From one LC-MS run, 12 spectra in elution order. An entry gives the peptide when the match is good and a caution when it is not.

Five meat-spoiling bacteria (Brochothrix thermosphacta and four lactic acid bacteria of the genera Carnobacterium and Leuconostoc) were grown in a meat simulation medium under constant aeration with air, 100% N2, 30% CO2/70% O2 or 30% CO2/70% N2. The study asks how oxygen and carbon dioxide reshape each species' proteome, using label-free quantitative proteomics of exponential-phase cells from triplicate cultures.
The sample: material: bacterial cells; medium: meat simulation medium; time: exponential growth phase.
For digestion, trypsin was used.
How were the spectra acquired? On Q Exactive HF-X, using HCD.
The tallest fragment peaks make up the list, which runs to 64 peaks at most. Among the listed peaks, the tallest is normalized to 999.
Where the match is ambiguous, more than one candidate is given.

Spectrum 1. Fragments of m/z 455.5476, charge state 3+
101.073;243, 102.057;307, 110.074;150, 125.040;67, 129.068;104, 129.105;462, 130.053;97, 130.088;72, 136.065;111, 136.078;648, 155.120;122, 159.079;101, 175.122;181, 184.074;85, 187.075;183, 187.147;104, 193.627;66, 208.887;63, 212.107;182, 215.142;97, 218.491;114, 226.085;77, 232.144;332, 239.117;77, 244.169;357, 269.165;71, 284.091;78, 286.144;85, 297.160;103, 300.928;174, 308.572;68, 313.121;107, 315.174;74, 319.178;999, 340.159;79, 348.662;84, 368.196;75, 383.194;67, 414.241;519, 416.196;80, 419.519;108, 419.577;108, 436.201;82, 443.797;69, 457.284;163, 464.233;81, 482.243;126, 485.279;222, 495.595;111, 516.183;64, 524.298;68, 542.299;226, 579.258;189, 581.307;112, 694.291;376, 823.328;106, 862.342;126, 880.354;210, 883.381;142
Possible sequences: {"KADVAGEDD[Dehydrated]YSGR": 0.85, "something unlisted": 0.15}
PTMs: dehydration on D9; Formula: C56H85N17O23; Mass error: +15.0 ppm; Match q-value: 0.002; From protein: Thioredoxin reductase (trxB, A0A1D2LGG2); Taxon: Brochothrix thermosphacta
Ion assignments: 175.122 y1; 232.144 y2; 319.178 y3; 482.243 y4; 579.258 y5; 694.291 y6; 823.328 y7; 880.354 y8; 315.174 b3; 414.241 b4; 485.279 b5; 542.299 b6; 464.233 y4-H2O; 862.342 y8-H2O; 297.160 b3-H2O; 457.284 a5; 101.073 AG-CO internal; 129.068 AG internal; 159.079 AD-CO internal; 187.075 AD internal; 286.144 ADV internal; 102.057 imm E; 136.078 imm Y

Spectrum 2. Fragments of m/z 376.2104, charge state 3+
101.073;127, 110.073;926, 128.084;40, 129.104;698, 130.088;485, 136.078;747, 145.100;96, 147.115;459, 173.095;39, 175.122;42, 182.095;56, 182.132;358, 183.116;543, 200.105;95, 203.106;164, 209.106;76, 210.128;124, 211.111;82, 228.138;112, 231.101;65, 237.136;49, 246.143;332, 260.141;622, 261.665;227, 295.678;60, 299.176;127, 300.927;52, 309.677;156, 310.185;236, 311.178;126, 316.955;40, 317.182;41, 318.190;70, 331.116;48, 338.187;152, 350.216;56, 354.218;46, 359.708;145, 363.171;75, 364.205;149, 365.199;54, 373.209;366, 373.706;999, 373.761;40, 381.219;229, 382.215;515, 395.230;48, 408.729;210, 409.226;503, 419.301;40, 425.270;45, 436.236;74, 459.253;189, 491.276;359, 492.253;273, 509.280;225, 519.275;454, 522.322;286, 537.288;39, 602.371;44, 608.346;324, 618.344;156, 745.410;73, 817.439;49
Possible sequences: {"QVT[Dehydrated]AHVQAYK": 0.90}
PTMs: dehydration on T3; Formula: C51H79N15O14; Mass error: +14.4 ppm; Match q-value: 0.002; From protein: Uroporphyrinogen decarboxylase (hemE, A0A1D2LR59); Taxon: Brochothrix thermosphacta
Ion assignments: 147.115 y1; 381.219 y3; 509.280 y4; 608.346 y5; 745.410 y6; 373.209 y6^2+; 408.729 y7^2+; 228.138 b2; 311.178 b3; 382.215 b4; 519.275 b5; 260.141 b5^2+; 618.344 b6; 309.677 b6^2+; 373.706 b7^2+; 817.439 b8; 409.226 b8^2+; 129.104 y1-H2O; 130.088 y1-NH3; 492.253 y4-NH3; 210.128 b2-H2O; 211.111 b2-NH3; 364.205 b4-H2O; 101.073 a1; 354.218 a4; 491.276 a5; 183.116 VT[Dehydrated] internal; 200.105 QA internal; 209.106 AH internal; 237.136 HV internal; 299.176 VQA internal; 363.171 QAY internal; 365.199 HVQ internal; 436.236 AHVQ internal; 110.073 imm H; 136.078 imm Y

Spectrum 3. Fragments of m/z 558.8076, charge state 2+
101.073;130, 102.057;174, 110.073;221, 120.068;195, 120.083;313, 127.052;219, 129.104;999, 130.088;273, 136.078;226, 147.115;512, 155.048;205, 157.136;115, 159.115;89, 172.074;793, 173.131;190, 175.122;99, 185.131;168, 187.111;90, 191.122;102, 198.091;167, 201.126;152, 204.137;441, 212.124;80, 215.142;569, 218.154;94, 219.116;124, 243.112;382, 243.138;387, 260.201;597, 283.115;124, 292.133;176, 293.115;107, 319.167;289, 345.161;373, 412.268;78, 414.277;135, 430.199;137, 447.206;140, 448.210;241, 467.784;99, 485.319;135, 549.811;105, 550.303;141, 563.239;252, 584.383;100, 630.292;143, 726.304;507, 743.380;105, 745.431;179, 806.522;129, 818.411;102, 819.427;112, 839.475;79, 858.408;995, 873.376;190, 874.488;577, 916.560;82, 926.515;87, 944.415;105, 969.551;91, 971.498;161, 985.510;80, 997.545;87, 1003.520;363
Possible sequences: {"IEETRPLSAT": 0.75, "something unlisted": 0.25}
Ion assignments: 120.068 y1; 745.431 y7; 1003.520 y9; 243.138 b2; 839.475 b7; 926.515 b8; 997.545 b9; 102.057 y1-H2O; 985.510 y9-H2O; 215.142 a2; 969.551 a9

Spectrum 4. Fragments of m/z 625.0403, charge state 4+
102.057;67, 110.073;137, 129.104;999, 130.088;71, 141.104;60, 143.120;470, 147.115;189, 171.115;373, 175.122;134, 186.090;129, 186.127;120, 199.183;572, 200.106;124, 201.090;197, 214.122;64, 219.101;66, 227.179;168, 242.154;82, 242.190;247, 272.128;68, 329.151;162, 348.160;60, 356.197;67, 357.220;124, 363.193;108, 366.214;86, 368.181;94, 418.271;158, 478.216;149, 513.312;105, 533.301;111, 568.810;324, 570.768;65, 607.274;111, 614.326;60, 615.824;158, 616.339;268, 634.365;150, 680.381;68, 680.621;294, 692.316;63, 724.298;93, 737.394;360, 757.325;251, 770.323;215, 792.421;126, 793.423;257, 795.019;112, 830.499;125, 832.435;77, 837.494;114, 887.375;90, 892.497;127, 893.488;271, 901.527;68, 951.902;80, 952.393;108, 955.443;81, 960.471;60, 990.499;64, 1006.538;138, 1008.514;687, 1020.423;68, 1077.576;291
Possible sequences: {"IIVMHEDGSMNENAGKYEGMDR picked at isotope +1": 0.99}
PTMs: none; Formula: C102H162N30O37S3; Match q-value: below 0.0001; From protein: Valine--tRNA ligase (valS, A0A291C1F8); Taxon: Brochothrix thermosphacta
Ion assignments: 175.122 y1; 478.216 y4; 770.323 y6; 955.443 y8; 570.768 y10^2+; 692.316 y12^2+; 887.375 y16^2+; 951.902 y17^2+; 1020.423 y18^2+; 680.621 y18^3+; 724.298 y19^3+; 757.325 y20^3+; 795.019 y21^3+; 227.179 b2; 199.183 a2; 368.181 VMH internal; 102.057 imm E; 110.073 imm H

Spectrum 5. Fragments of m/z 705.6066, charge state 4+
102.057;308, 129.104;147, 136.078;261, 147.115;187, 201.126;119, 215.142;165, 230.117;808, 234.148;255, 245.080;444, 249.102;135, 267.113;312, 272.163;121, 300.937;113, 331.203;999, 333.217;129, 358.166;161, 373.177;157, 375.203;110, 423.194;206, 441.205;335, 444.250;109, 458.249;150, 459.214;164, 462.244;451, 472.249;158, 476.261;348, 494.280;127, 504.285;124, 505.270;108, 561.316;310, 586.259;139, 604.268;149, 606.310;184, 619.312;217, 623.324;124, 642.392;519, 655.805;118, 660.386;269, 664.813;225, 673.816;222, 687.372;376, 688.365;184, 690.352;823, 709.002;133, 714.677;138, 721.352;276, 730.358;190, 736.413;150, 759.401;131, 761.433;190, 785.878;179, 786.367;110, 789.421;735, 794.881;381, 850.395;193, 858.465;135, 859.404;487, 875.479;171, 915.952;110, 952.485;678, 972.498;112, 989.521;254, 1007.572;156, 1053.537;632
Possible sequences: {"EHQSVVQHAN[Deamidated]GASLEEINNTVVMPSK": 0.90}
PTMs: deamidation on N10; Formula: C118H191N35O43S; Mass error: +14.8 ppm; From protein: Divalent metal cation transporter MntH (mntH, A0A1D2KA37); Taxon: Brochothrix thermosphacta
Ion assignments: 147.115 y1; 234.148 y2; 331.203 y3; 462.244 y4; 561.316 y5; 660.386 y6; 761.433 y7; 875.479 y8; 989.521 y9; 267.113 b2; 673.816 b13^2+; 730.358 b14^2+; 794.881 b15^2+; 859.404 b16^2+; 915.952 b17^2+; 129.104 y1-H2O; 972.498 y9-NH3; 249.102 b2-H2O; 664.813 b13-H2O^2+; 721.352 b14-H2O^2+; 785.878 b15-H2O^2+; 786.367 b15-NH3^2+; 850.395 b16-H2O^2+; 102.057 a1; 272.163 ASL internal; 459.214 SLEE internal

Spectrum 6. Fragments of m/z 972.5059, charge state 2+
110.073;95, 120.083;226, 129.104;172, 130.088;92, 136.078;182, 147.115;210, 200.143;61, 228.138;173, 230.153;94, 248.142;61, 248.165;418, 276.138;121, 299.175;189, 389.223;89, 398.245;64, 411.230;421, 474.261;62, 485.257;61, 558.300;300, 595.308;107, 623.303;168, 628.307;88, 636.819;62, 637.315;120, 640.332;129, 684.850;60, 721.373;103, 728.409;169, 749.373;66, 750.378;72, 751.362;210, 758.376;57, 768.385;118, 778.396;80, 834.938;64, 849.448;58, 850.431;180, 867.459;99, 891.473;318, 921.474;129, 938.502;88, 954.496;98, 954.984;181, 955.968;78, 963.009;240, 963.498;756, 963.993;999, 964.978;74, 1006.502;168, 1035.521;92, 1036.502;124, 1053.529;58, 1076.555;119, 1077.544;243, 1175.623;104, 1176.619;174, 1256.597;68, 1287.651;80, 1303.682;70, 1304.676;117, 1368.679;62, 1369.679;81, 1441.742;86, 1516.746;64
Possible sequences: {"QFLNHQVAN[Deamidated]YGLFYTK": 0.99}
PTMs: deamidation on N9; Formula: C92H130N22O25; Mass error: +20.3 ppm; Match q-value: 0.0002
Ion assignments: 147.115 y1; 248.165 y2; 411.230 y3; 558.300 y4; 728.409 y6; 891.473 y7; 1006.502 y8; 1077.544 y9; 1176.619 y10; 1304.676 y11; 1441.742 y12; 721.373 y12^2+; 778.396 y13^2+; 834.938 y14^2+; 276.138 b2; 389.223 b3; 640.332 b5; 768.385 b6; 867.459 b7; 938.502 b8; 1053.529 b9; 637.315 b11^2+; 129.104 y1-H2O; 130.088 y1-NH3; 230.153 y2-H2O; 1287.651 y11-NH3; 485.257 b4-H2O; 623.303 b5-NH3; 750.378 b6-H2O; 751.362 b6-NH3; 849.448 b7-H2O; 850.431 b7-NH3; 921.474 b8-NH3; 1035.521 b9-H2O; 1036.502 b9-NH3; 1256.597 b11-NH3; 628.307 b11-H2O^2+; 1368.679 b12-H2O; 1369.679 b12-NH3; 684.850 b12-H2O^2+; 1516.746 b13-NH3; 758.376 b13-H2O^2+; 248.142 a2; 963.498 precursor-H2O^2+; 963.993 precursor-NH3^2+; 200.143 LN-CO internal; 228.138 LN internal; 299.175 QVA internal; 110.073 imm H; 120.083 imm F; 136.078 imm Y

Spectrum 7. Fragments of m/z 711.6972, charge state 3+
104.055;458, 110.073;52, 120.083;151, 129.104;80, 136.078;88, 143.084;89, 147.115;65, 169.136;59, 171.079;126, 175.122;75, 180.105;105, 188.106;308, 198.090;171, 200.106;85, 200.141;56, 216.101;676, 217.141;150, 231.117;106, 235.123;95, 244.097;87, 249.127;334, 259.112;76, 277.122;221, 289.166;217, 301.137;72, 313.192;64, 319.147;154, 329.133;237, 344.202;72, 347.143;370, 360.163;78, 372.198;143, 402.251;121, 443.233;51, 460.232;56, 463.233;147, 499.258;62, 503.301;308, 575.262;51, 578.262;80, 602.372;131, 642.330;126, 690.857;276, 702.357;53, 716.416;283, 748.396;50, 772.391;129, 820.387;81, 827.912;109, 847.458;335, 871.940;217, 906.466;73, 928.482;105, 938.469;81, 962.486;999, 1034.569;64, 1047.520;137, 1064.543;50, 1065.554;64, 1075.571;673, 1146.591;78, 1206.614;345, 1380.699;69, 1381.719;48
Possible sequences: {"EFIAQYPHVNIELDSGGSR picked at isotope +1": 0.99}
PTMs: none; Formula: C94H142N26O31; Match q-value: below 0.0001; From protein: LysR family transcriptional regulator (ccpC, A0A1D2JZU7); Taxon: Brochothrix thermosphacta
Ion assignments: 175.122 y1; 463.233 y5; 578.262 y6; 820.387 y8; 1047.520 y10; 1146.591 y11; 642.330 y12^2+; 1380.699 y13; 690.857 y13^2+; 772.391 y14^2+; 871.940 y16^2+; 928.482 y17^2+; 277.122 b2; 827.912 y15-NH3^2+; 259.112 b2-H2O; 372.198 b3-H2O; 443.233 b4-H2O; 249.127 a2; 313.192 IAQ internal; 110.073 imm H; 120.083 imm F; 136.078 imm Y

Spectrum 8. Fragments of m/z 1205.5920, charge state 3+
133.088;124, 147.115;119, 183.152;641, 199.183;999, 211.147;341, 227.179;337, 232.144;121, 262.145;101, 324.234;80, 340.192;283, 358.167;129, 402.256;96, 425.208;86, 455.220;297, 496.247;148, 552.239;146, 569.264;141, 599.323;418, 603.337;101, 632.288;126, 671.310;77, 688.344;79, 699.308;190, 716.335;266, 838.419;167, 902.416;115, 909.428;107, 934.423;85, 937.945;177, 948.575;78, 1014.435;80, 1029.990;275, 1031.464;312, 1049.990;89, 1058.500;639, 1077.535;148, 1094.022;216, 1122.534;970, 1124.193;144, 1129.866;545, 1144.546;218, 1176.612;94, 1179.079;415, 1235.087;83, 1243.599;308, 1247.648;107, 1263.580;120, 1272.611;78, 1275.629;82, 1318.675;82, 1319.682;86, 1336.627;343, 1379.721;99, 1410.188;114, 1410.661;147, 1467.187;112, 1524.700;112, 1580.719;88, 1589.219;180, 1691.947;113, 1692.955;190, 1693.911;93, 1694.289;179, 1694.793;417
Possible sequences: {"IIPIEDNFWEIGAGPSGPNTEIFYDRGEAYDK picked at isotope +1": 0.99}
PTMs: none; Formula: C165H237N39O53; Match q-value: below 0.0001; From protein: Alanine--tRNA ligase (alaS, A0A1D2KAI1); Taxon: Brochothrix thermosphacta
Ion assignments: 147.115 y1; 262.145 y2; 425.208 y3; 496.247 y4; 838.419 y7; 1263.580 y10; 632.288 y10^2+; 909.428 y15^2+; 937.945 y16^2+; 1029.990 y18^2+; 1058.500 y19^2+; 1094.022 y20^2+; 1122.534 y21^2+; 1179.079 y22^2+; 1243.599 y23^2+; 1336.627 y24^2+; 1410.188 y25^2+; 1467.187 y26^2+; 1524.700 y27^2+; 1589.219 y28^2+; 1694.289 y30^2+; 1129.866 y30^3+; 227.179 b2; 324.234 b3; 1049.990 y19-NH3^2+; 1235.087 y23-NH3^2+; 1580.719 y28-NH3^2+; 199.183 a2; 183.152 IP-CO internal; 211.147 IP internal; 340.192 PIE internal; 358.167 IED internal; 455.220 PIED internal; 569.264 PIEDN internal; 716.335 PIEDNF internal; 1694.793 y30^2+ iso1

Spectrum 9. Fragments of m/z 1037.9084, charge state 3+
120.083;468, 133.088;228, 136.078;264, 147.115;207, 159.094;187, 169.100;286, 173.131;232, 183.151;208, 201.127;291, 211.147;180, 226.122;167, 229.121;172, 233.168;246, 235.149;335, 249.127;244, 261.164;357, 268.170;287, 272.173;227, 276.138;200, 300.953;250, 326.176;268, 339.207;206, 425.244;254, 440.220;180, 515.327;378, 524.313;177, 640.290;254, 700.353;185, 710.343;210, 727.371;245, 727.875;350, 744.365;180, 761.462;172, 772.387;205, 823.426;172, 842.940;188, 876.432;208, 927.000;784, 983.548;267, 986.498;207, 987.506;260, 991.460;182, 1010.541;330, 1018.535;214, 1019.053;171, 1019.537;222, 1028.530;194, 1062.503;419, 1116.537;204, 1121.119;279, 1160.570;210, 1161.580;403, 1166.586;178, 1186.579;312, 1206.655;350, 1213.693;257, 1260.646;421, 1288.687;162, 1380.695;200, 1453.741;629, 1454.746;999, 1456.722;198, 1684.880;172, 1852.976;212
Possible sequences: no reliable match

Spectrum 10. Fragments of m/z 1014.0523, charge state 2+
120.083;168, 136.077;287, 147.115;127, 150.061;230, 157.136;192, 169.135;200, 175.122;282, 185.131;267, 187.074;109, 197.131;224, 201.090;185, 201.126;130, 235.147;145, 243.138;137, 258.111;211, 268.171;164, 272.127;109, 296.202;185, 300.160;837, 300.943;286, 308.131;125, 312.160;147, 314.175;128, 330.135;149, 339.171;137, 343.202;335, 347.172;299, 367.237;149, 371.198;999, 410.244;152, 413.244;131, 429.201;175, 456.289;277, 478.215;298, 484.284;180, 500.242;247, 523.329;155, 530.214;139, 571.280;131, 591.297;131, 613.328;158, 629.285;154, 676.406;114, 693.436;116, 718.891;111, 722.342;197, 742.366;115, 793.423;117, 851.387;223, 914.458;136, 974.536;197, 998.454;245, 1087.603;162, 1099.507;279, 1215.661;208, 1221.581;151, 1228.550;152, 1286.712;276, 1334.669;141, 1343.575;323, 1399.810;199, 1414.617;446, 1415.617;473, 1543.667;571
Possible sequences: {"GLPVVNLLGIEKDEEISAM": 0.80, "something unlisted": 0.20}
Ion assignments: 150.061 y1; 308.131 y3; 1221.581 y11; 1334.669 y12; 268.171 b3; 367.237 b4; 693.436 b7; 676.406 b7-NH3

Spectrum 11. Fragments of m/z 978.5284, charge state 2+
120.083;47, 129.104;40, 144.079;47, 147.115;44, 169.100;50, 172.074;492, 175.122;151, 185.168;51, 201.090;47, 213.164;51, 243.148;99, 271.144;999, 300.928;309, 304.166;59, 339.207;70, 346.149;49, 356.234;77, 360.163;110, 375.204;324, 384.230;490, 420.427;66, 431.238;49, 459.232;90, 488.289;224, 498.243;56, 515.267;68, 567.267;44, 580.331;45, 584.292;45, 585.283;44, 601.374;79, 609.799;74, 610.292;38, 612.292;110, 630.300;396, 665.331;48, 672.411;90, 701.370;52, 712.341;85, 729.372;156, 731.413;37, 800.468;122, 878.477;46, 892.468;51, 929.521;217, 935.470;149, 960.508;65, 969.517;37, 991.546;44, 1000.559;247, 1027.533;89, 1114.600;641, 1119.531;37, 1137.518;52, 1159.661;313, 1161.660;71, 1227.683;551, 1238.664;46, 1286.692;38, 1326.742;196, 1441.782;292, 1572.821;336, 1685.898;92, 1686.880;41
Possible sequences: {"[Carbamidomethyl]-GGVIMDVINAEQAIIAER": 0.75, "something unlisted": 0.25}
Ion assignments: 175.122 y1; 304.166 y2; 375.204 y3; 488.289 y4; 601.374 y5; 672.411 y6; 800.468 y7; 929.521 y8; 1000.559 y9; 1114.600 y10; 1227.683 y11; 1326.742 y12; 1441.782 y13; 1572.821 y14; 1685.898 y15; 172.074 b2; 271.144 b3; 384.230 b4; 515.267 b5; 630.300 b6; 729.372 b7; 1027.533 b10; 612.292 b6-H2O; 144.079 a2; 243.148 a3; 356.234 a4; 701.370 a7; 969.517 precursor-H2O^2+; 185.168 VI-CO internal; 201.090 AE internal; 213.164 VI internal; 346.149 MDV internal; 360.163 IMD internal; 459.232 VIMD internal

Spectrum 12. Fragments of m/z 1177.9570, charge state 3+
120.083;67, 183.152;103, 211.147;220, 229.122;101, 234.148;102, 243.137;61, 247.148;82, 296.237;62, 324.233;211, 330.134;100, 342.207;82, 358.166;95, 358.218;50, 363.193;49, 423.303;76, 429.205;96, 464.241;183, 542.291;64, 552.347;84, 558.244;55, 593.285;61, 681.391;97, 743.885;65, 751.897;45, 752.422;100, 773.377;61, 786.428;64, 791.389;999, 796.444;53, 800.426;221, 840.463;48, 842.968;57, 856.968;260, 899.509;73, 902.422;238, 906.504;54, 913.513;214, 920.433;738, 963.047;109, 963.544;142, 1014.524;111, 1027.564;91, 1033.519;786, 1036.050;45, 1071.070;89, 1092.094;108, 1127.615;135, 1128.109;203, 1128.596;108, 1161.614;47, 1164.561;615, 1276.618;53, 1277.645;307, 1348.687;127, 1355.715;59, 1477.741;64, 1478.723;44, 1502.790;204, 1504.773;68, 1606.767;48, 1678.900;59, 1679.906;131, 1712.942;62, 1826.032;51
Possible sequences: {"LLDFGIHPPTTYFPLIVEEALMIEPTETESK picked at isotope +1": 0.99}
PTMs: none; Formula: C164H252N34O50S; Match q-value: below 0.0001; From protein: Probable glycine dehydrogenase (decarboxylating) subunit 2 (gcvPB, A0A2X0QD22); Taxon: Brochothrix thermosphacta
Ion assignments: 234.148 y2; 363.193 y3; 464.241 y4; 593.285 y5; 791.389 y7; 920.433 y8; 1033.519 y9; 1164.561 y10; 1277.645 y11; 1348.687 y12; 1477.741 y13; 1606.767 y14; 342.207 b3; 796.444 b7; 1355.715 b12; 1502.790 b13; 751.897 b13^2+; 800.426 b14^2+; 1712.942 b15; 856.968 b15^2+; 913.513 b16^2+; 963.047 b17^2+; 1027.564 b18^2+; 1092.094 b19^2+; 1127.615 b20^2+; 773.377 y7-H2O; 902.422 y8-H2O; 183.152 PL-CO internal; 211.147 PL internal; 229.122 LD internal; 243.137 IE internal; 324.233 PLI internal; 330.134 EEA internal; 358.166 VEE internal; 358.218 FPL internal; 423.303 PLIV internal; 429.205 VEEA internal; 552.347 PLIVE internal; 681.391 PLIVEE internal; 120.083 imm F; 963.544 b17^2+ iso1; 1128.109 b20^2+ iso1